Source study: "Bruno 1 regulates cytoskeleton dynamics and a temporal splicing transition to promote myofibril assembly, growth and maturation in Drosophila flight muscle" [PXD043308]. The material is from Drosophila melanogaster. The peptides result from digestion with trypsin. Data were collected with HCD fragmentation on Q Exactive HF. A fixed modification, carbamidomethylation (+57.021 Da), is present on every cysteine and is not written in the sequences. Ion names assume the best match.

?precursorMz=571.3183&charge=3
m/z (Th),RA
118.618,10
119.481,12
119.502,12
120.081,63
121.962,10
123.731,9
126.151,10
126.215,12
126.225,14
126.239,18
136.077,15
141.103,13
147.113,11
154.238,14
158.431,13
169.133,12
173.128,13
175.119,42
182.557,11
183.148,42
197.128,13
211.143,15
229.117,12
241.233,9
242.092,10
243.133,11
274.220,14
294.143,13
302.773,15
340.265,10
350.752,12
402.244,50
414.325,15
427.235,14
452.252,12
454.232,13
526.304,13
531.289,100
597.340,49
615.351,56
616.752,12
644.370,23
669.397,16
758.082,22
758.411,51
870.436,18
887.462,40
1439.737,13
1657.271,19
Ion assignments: 531.289 [y4]; 120.081 [imm(F)]; 615.351 [b6]; 758.411 [y6]; 402.244 [y3]; 597.340 [b6-H2O]; 175.119 [y1]; 183.148 [int. PL-CO]; 887.462 [y7]; 644.370 [y5]; 870.436 [y7-NH3]; 211.143 [int. PL]; 454.232 [int. PLEN]; 141.103 [a2]; 197.128 [int. PV]; 169.133 [int. PV-CO]; 243.133 [int. LE]
Peptide: APVFTVPLENIENLR
Posterior probability: 99%
Competing matches: none close
Modified residues: none | Chemical formula: C78H126N20O23 | Precursor error: +1.5 ppm | Explained intensity: 60% | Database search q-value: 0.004 | Order not fixed by the main ion series: A1-V6, P7-L8, N13-L14